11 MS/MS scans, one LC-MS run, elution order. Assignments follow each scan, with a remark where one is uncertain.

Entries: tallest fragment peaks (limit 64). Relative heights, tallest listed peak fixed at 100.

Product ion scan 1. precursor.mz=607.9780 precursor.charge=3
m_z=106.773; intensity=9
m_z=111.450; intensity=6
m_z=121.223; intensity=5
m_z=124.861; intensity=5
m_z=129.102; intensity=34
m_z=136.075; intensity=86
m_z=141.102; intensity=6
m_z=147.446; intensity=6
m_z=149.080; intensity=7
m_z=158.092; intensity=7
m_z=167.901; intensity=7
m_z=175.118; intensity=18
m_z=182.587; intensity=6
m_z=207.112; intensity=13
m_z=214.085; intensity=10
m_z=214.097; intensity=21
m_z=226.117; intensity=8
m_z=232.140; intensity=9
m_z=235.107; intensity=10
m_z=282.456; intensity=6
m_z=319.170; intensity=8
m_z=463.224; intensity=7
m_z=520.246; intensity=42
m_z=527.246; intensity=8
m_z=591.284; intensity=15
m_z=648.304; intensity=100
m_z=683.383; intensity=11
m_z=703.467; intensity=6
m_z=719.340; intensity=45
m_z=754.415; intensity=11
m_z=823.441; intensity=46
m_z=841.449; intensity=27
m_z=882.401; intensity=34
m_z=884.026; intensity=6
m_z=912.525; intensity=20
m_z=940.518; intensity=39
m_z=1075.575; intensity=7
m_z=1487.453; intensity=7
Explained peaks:
175.118 y1+
319.170 y3+
463.224 y5+
520.246 y6+
591.284 y7+
648.304 y8+
719.340 y9+
882.401 y10+
683.383 b7+
754.415 b8+
841.449 b9+
940.518 b10+
158.092 y1-NH3+
823.441 b9-H2O+
912.525 a10+
207.112 int YA-CO
235.107 int YA
136.075 imm(Y)
Peptide matches:
  VR(+14.02)PASSAASVYAGAGGSGSR	favoured

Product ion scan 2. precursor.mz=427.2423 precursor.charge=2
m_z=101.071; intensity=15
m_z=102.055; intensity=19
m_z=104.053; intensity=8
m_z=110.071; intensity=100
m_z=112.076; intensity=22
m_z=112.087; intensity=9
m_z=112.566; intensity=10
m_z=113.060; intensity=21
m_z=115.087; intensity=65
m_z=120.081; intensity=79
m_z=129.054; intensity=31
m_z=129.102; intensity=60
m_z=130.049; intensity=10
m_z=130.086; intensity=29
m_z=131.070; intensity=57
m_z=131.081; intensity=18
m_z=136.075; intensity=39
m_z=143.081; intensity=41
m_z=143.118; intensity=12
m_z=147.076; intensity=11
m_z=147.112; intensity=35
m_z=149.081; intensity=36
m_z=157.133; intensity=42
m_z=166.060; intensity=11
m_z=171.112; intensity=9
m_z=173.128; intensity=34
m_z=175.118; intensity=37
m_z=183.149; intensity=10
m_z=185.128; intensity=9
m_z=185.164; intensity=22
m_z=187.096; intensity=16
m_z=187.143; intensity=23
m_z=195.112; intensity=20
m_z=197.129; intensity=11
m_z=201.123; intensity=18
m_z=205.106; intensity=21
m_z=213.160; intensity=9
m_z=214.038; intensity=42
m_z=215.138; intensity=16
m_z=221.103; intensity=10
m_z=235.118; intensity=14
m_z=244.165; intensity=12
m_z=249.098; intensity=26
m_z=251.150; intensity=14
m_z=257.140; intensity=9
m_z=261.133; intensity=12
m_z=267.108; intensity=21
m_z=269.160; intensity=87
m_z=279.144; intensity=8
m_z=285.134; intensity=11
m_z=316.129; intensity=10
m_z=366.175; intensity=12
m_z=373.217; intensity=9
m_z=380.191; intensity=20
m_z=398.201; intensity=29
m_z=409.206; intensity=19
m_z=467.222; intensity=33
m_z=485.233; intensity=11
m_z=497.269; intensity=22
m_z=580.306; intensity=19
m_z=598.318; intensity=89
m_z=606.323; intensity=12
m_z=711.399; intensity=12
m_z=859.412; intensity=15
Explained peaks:
269.160 y2+
398.201 y3+
497.269 y4+
598.318 y5+
711.399 y6+
143.081 b2+
251.150 y2-H2O+
380.191 y3-H2O+
580.306 y5-H2O+
115.087 a2+
366.175 int VEH
467.222 int TVEH
102.055 imm(E)
110.071 imm(H)
Peptide matches:
  AAITVEHL	secure
Mods: none | Chemical formula: C38H64N10O12 | Bond coverage: 5 of 7

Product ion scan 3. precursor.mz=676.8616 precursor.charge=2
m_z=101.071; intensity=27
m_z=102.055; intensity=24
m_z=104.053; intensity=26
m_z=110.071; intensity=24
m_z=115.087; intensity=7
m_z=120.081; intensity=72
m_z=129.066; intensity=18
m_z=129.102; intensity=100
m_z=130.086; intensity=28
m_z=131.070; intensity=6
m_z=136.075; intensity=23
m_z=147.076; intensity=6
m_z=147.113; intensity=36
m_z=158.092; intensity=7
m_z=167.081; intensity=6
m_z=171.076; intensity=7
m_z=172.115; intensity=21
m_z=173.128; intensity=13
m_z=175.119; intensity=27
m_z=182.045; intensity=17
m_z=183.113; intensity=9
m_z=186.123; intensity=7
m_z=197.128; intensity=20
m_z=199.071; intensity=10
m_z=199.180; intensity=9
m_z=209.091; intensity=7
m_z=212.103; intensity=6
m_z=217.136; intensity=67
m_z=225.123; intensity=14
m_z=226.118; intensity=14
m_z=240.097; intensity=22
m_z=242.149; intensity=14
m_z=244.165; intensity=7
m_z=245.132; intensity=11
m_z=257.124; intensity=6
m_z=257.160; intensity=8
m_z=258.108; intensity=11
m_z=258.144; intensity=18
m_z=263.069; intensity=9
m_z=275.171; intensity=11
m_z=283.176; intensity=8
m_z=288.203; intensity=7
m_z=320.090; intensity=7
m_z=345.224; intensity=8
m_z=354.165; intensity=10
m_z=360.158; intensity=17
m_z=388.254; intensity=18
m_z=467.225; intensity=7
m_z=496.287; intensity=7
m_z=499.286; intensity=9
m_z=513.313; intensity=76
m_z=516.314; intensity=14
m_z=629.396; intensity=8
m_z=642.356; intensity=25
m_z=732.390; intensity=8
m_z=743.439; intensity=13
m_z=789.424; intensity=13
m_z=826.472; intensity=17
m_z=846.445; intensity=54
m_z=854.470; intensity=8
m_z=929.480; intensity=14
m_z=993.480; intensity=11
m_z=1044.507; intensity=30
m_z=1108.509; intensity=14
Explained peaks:
147.113 y1+
275.171 y2+
388.254 y3+
516.314 y4+
629.396 y5+
743.439 y6+
354.165 b3+
129.102 y1-H2O+
130.086 y1-NH3+
257.160 y2-H2O+
258.144 y2-NH3+
499.286 y4-NH3+
854.470 y7-NH3+
225.123 b2-H2O+
102.055 a1+
101.071 imm(Q)
Peptide matches:
  ELE(-18.01)QQNLQLQK	uncertain
  E(-18.01)LEQQNLQLQK	uncertain
The doubt is over which residue is modified.

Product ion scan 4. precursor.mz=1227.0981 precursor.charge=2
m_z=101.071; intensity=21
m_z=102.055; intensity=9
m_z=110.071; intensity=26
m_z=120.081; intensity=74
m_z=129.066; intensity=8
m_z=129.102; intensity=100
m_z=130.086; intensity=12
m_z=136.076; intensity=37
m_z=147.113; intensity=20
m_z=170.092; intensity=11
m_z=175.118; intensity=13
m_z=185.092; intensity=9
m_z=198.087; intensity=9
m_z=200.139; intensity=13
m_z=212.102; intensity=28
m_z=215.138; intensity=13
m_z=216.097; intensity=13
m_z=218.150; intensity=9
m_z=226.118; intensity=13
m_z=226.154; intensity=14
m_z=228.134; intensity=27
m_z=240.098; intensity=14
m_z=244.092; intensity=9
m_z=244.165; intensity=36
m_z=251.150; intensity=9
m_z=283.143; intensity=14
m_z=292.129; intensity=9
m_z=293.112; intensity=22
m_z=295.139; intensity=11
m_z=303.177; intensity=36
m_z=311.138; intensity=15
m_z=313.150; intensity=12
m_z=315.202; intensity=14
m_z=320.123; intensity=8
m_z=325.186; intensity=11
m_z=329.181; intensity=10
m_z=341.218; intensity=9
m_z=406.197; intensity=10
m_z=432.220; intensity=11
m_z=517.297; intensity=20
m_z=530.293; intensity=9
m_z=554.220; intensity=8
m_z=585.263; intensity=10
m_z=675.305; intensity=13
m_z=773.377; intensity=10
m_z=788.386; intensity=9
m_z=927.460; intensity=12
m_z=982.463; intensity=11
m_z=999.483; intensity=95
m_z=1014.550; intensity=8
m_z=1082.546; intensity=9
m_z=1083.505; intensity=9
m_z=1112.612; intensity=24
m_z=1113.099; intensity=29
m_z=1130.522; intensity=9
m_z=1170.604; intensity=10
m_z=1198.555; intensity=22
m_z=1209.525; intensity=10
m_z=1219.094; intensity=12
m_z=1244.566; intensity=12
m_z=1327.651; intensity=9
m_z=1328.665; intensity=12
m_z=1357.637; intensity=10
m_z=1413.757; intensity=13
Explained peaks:
175.118 y1+
303.177 y2+
432.220 y3+
675.305 y5+
788.386 y6+
982.463 y8+
1083.505 y9+
101.071 a1+
102.055 imm(E)
110.071 imm(H)
136.076 imm(Y)
Peptide matches:
  QNRNPVWYQALTHGLNEEQR	probable
Mods: none | Chemical formula: C106H161N35O33 | Bond coverage: 7 of 19

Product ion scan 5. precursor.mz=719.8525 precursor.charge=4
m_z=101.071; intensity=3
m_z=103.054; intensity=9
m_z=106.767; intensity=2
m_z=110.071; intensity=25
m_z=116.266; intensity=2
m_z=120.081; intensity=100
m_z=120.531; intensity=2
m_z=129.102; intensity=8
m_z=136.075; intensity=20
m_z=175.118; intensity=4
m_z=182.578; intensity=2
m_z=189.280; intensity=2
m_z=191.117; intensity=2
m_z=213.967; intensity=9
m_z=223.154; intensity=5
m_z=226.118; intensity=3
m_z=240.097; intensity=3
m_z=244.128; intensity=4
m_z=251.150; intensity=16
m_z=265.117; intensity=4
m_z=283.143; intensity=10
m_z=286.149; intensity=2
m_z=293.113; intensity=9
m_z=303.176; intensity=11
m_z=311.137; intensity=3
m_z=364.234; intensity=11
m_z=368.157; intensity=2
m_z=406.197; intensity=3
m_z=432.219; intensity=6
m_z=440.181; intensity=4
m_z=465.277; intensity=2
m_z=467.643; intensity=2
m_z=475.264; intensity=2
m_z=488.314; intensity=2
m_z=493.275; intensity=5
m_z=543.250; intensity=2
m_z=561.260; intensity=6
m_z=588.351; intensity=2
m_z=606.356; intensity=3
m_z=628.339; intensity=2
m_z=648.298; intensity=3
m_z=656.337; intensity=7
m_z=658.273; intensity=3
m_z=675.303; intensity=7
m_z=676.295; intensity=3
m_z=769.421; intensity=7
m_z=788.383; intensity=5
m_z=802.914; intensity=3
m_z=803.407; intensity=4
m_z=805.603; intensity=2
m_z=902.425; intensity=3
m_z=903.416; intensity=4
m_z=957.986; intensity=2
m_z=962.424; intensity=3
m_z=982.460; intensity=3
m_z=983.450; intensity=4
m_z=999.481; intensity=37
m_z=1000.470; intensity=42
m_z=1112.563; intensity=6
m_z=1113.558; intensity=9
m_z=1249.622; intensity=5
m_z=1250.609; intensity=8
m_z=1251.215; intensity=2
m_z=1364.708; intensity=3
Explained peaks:
175.118 y1+
303.176 y2+
432.219 y3+
561.260 y4+
675.303 y5+
788.383 y6+
902.425 y7+
999.481 y8+
1112.563 y9+
1249.622 y10+
802.914 y13++
957.986 y15++
648.298 b5+
962.424 b8+
286.149 y2-NH3+
543.250 y4-H2O+
658.273 y5-NH3+
982.460 y8-NH3+
223.154 int LH-CO
244.128 int N(+0.98)K
251.150 int LH
265.117 int YE-CO
283.143 int FY-CO
293.113 int YE
311.137 int FY
364.234 int ILH
406.197 int YEI
440.181 int FYE
493.275 int EILH
101.071 imm(Q)
110.071 imm(H)
120.081 imm(F)
136.075 imm(Y)
Peptide matches:
  FN(+0.98)KEQQN(+0.98)AFYEILHLPNLNEEQR	uncertain
  FN(+0.98)KEQQ(+0.98)NAFYEILHLPNLNEEQR	outside chance
  FN(+0.98)KEQQNAFYEILHLPNLNEEQR via the M+1 peak	outside chance
  FNKEQ(+0.98)QN(+0.98)AFYEILHLPNLNEEQR	outside chance

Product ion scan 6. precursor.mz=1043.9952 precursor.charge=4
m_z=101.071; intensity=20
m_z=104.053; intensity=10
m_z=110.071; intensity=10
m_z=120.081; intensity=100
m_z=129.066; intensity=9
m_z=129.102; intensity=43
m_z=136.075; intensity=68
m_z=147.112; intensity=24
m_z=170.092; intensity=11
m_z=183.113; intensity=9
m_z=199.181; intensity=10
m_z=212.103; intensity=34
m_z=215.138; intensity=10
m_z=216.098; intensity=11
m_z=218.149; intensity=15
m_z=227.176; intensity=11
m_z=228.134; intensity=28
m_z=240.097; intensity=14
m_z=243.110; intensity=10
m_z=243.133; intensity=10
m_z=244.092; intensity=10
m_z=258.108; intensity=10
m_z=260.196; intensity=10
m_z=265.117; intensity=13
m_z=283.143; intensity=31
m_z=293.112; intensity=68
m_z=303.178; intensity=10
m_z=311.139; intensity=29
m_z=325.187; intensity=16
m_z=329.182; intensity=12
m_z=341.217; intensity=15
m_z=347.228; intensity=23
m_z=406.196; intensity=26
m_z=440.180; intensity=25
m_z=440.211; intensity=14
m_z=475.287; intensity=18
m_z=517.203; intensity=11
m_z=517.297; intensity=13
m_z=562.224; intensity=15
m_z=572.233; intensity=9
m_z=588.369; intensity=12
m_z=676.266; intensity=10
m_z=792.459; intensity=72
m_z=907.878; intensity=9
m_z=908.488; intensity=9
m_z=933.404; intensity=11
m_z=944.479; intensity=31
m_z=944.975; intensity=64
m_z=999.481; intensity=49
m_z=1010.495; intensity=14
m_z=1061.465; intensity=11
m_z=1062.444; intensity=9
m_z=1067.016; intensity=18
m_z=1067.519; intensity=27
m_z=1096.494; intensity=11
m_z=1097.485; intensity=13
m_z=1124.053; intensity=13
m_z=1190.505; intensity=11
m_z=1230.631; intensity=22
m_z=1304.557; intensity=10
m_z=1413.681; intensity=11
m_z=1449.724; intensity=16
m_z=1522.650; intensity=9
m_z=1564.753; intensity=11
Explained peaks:
147.112 y1+
260.196 y2+
347.228 y3+
475.287 y4+
588.369 y5+
792.459 y7+
1449.724 y12+
1564.753 y13+
944.975 y16++
1010.495 y17++
1067.519 y18++
1124.053 y19++
562.224 b5+
676.266 b6+
933.404 b8+
1061.465 b9+
129.102 y1-H2O+
199.181 int IL-CO
212.103 int PN
215.138 int EI-CO
216.098 int QS
227.176 int IL
228.134 int LN
240.097 int EQ-H2O
243.110 int QN
243.133 int EI
258.108 int EQ
265.117 int YE-CO
283.143 int FY-CO
293.112 int YE
311.139 int FY
325.187 int PNL
329.182 int IQS
341.217 int ILN
406.196 int YEI
440.180 int FYE
440.211 int PNLN(+0.98)
101.071 imm(Q)
104.053 imm(M)
120.081 imm(F)
136.075 imm(Y)
Peptide matches:
  ADNNFNKEQQNAFYEILNMPNLN(+0.98)EEQRN(+0.98)GFIQSLK	uncertain
  ADNNFNKEQ(+0.98)QNAFYEILNMPNLNEEQRN(+0.98)GFIQSLK	outside chance
  ADNNFNKEQQ(+0.98)NAFYEILNMPNLNEEQRN(+0.98)GFIQSLK	outside chance
The doubt is over which residue is modified.

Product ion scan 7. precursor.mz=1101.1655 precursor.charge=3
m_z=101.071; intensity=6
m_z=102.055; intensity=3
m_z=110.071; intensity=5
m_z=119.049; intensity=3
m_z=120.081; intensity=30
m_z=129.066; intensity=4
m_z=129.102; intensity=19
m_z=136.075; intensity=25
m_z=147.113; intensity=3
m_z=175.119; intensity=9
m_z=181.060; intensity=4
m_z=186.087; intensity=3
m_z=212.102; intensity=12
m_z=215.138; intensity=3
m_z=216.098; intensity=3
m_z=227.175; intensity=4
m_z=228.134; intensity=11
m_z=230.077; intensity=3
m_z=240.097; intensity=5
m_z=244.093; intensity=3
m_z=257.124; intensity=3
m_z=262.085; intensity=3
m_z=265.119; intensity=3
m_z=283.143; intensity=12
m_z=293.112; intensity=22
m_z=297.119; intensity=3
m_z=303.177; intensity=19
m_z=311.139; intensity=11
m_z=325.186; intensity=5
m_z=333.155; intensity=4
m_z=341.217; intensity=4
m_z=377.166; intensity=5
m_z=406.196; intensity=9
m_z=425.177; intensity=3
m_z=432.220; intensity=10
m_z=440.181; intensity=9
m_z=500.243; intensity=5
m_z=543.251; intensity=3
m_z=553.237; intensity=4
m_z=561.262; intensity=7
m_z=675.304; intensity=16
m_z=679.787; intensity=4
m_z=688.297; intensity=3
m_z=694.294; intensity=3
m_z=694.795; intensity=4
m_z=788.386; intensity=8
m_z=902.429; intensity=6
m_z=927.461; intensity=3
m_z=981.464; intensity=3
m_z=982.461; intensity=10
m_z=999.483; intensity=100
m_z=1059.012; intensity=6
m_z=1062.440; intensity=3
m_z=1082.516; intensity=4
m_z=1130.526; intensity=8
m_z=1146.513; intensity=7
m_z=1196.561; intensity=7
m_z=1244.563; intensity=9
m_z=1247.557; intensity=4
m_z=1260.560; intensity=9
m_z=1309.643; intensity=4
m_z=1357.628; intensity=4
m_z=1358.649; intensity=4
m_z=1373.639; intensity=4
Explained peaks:
175.119 y1+
303.177 y2+
432.220 y3+
561.262 y4+
675.304 y5+
788.386 y6+
902.429 y7+
999.483 y8+
500.243 y8++
1146.513 y9+
1260.560 y10+
1373.639 y11+
1062.440 b9+
688.297 b12++
543.251 y4-H2O+
981.464 y8-H2O+
982.461 y8-NH3+
1082.516 y9-CH4SO+
1196.561 y10-CH4SO+
1309.643 y11-CH4SO+
679.787 b12-NH3++
186.087 int NA
212.102 int PN
216.098 int NE-CO
227.175 int IL
228.134 int LN
230.077 int DN
244.093 int NE
257.124 int QQ
262.085 int NM(+15.99)
265.119 int YE-CO
283.143 int FY-CO
293.112 int YE
311.139 int FY
325.186 int PNL
333.155 int NAF
341.217 int ILN
406.196 int YEI
440.181 int FYE
101.071 imm(Q)
102.055 imm(E)
120.081 imm(F)
136.075 imm(Y)
Peptide matches:
  ADNN(+0.98)FNKEQQNAFYEILNM(+15.99)PNLNEEQR via the M+1 peak	probable
Mods: deamidation on N4 and oxidation on M19 | Chemical formula: C140H210N40O51S | Bond coverage: 13 of 26

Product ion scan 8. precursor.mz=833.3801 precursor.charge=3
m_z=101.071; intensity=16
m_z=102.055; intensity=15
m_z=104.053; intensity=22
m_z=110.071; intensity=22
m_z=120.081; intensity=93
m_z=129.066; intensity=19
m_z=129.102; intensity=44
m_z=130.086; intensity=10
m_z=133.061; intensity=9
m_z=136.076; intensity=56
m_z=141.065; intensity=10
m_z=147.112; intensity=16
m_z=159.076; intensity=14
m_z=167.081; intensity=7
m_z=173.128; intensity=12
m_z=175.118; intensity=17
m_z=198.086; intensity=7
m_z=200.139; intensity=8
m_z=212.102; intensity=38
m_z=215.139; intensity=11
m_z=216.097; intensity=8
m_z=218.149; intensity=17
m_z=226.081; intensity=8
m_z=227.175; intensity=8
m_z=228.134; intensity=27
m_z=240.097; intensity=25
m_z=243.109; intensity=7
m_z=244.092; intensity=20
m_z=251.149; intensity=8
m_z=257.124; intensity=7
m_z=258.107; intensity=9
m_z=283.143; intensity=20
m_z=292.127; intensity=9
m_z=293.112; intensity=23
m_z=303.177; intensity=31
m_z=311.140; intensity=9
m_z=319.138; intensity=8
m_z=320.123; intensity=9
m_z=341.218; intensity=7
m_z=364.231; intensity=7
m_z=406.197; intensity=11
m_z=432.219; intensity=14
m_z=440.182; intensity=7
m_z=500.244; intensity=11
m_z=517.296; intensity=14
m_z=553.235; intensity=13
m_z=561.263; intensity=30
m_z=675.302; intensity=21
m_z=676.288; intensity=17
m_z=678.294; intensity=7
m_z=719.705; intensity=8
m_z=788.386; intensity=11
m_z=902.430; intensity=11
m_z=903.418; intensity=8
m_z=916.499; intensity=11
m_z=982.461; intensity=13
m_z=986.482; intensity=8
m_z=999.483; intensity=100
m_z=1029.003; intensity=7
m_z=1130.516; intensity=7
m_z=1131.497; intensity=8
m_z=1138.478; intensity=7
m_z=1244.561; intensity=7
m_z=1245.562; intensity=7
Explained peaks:
175.118 y1+
303.177 y2+
432.219 y3+
561.263 y4+
675.302 y5+
788.386 y6+
902.430 y7+
999.483 y8+
500.244 y8++
258.107 b2+
982.461 y8-NH3+
240.097 b2-H2O+
553.235 b5-H2O+
102.055 a1+
200.139 int NL-CO
212.102 int PN
216.097 int NE-CO
226.081 int NE-H2O
227.175 int IL
228.134 int NL
243.109 int QN
244.092 int NE
257.124 int QQ
283.143 int FY-CO
293.112 int YE
311.140 int FY
406.197 int YEI
440.182 int FYE
101.071 imm(Q)
104.053 imm(M)
120.081 imm(F)
136.076 imm(Y)
Peptide matches:
  EQQNAFYEILN(+0.98)M(+15.99)PNLNEEQR via the M+1 peak	probable
Mods: deamidation on N11 and oxidation on M12 | Chemical formula: C106H161N29O39S | Bond coverage: 9 of 19

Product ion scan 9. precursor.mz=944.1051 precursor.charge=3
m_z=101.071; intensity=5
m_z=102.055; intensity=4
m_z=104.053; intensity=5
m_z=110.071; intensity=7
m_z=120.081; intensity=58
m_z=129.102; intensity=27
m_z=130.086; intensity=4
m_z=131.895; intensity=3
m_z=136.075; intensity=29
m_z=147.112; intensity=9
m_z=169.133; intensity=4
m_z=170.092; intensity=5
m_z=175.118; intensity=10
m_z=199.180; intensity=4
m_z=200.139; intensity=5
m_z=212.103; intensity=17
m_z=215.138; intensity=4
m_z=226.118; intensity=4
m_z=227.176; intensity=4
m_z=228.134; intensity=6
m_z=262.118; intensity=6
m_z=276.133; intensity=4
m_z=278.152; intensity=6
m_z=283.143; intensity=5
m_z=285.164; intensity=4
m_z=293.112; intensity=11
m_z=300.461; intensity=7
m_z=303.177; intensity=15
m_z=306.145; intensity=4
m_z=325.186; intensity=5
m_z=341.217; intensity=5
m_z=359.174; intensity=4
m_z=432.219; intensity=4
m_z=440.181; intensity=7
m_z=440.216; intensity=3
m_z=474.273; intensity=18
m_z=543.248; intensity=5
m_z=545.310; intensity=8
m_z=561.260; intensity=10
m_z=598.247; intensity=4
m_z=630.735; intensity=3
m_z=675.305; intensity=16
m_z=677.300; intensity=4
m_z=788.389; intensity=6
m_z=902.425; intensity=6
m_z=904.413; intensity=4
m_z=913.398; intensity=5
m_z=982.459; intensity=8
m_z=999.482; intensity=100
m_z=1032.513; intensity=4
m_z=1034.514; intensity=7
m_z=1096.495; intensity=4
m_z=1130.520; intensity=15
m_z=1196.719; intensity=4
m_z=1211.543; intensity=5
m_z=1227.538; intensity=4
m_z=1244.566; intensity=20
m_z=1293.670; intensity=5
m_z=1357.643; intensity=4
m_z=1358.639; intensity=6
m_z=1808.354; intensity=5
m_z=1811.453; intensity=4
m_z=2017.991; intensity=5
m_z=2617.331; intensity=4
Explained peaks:
175.118 y1+
303.177 y2+
432.219 y3+
561.260 y4+
675.305 y5+
788.389 y6+
902.425 y7+
999.482 y8+
1130.520 y9+
1244.566 y10+
1357.643 y11+
262.118 b2+
285.164 y2-H2O+
543.248 y4-H2O+
982.459 y8-NH3+
1227.538 y10-NH3+
1211.543 y20-H2O++
199.180 int IL-CO
200.139 int LN-CO
212.103 int PN
227.176 int IL
228.134 int LN
293.112 int YE
306.145 int SAF
325.186 int PNL
341.217 int ILN
359.174 int LNM
440.181 int FYE
101.071 imm(Q)
102.055 imm(E)
104.053 imm(M)
120.081 imm(F)
136.075 imm(Y)
1358.639 y11+ isotope
Peptide matches:
  FNKDQQ(+0.98)SAFYEILNMPNLNEEQR via the M+1 peak	uncertain
  FNKDQ(+0.98)QSAFYEILNMPNLNEEQR via the M+1 peak	outside chance
  FNKDQ(+0.98)Q(+0.98)SAFYEILNMPNLNEEQR	outside chance
The 1 Da shift has two readings: isotope or deamidation.

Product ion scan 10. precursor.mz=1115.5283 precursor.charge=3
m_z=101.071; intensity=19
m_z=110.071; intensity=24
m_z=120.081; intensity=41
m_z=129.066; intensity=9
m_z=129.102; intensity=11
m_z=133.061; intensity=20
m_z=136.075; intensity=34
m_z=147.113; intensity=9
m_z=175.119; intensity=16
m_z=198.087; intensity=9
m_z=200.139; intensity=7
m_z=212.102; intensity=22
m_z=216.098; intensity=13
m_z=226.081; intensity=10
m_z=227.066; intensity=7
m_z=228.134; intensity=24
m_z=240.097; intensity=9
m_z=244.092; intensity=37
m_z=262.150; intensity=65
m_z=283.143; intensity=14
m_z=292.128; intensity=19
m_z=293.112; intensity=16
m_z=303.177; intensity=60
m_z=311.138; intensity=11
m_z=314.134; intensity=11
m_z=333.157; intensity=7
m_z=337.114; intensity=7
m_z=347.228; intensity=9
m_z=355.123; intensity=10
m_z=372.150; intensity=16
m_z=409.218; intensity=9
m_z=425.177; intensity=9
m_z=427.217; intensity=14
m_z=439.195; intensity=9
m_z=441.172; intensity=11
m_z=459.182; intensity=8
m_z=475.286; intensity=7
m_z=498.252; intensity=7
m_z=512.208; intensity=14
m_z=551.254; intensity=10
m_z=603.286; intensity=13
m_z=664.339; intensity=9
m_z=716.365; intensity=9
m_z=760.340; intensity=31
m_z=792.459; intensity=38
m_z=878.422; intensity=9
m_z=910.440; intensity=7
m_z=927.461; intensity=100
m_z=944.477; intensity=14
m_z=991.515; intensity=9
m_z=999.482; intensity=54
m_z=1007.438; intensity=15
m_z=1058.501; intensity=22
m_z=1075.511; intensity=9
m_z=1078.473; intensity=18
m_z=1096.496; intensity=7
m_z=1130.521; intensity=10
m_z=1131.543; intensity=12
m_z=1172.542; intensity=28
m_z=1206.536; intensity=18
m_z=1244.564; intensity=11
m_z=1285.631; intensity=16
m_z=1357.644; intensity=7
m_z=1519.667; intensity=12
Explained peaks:
147.113 y1+
347.228 y3+
475.286 y4+
792.459 y7+
944.477 y16++
1075.511 y18++
244.092 b2+
372.150 b3+
459.182 b4+
129.102 y1-H2O+
716.365 y12-H2O++
226.081 b2-H2O+
227.066 b2-NH3+
355.123 b3-NH3+
441.172 b4-H2O+
512.208 b5-H2O+
216.098 a2+
101.071 imm(Q)
120.081 imm(F)
136.075 imm(Y)
Peptide matches:
  DQQSAFYEILN(+0.98)M(+15.99)PNLNEEQRN(+0.98)GFIQSLK	favoured
  DQQSAFYEILNM(+15.99)PNLNEEQRN(+0.98)GFIQSLK via the M+1 peak	outside chance
The 1 Da shift has two readings: isotope or deamidation.

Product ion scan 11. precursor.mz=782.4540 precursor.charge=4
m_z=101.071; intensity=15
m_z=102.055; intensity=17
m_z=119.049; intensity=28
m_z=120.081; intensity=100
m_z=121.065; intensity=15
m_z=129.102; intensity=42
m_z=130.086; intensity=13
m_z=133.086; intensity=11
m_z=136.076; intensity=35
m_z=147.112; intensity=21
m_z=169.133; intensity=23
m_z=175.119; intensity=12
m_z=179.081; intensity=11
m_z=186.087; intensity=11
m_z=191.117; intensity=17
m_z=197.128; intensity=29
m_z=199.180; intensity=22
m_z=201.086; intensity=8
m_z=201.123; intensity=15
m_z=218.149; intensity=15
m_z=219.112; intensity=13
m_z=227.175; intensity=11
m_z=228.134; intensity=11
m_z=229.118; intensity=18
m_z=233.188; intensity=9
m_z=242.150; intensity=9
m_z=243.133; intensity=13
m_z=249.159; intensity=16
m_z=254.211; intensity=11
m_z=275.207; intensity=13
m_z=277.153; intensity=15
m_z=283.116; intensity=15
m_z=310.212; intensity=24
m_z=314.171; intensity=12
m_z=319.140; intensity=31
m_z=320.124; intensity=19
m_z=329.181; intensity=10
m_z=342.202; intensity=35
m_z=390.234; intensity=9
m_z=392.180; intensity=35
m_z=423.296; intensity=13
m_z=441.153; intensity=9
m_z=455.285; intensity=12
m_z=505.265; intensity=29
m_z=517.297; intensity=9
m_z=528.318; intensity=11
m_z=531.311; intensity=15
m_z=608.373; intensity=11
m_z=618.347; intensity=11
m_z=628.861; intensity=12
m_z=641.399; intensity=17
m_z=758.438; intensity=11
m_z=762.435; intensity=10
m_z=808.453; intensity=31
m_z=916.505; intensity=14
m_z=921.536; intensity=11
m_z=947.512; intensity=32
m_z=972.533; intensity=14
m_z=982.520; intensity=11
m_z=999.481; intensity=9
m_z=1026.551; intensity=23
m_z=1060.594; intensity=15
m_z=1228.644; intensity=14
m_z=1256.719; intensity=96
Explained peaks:
147.112 y1+
275.207 y2+
390.234 y3+
762.435 y7+
947.512 y9+
1060.594 y10+
1256.719 y12+
628.861 y12++
219.112 b2+
528.318 b5+
641.399 b6+
1026.551 b10+
129.102 y1-H2O+
130.086 y1-NH3+
191.117 a2+
310.212 int PVL
314.171 int AEI
342.202 int IID
392.180 int DIY
423.296 int PVLI
455.285 int IIID
505.265 int IDIY
608.373 int PVLINA
101.071 imm(Q)
102.055 imm(E)
120.081 imm(F)
136.076 imm(Y)
Peptide matches:
  FAPVLINAAEIIIDIYLPVIGQSSVVDKK via the M+1 peak	probable
Mods: none | Chemical formula: C147H241N33O41 | Bond coverage: 11 of 28

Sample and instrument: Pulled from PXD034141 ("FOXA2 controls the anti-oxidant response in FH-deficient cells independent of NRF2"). The sample was prepared from Mus musculus. Sample details: strain: Fh1fl/fl cell line; material: cells; genotype: wild type (Fh1 floxed); time: 48 hours culture; extract: RIME immunoprecipitation, on-bead tryptic digest. Proteolysis was carried out with trypsin. How were the spectra acquired? On Q Exactive HF, using HCD.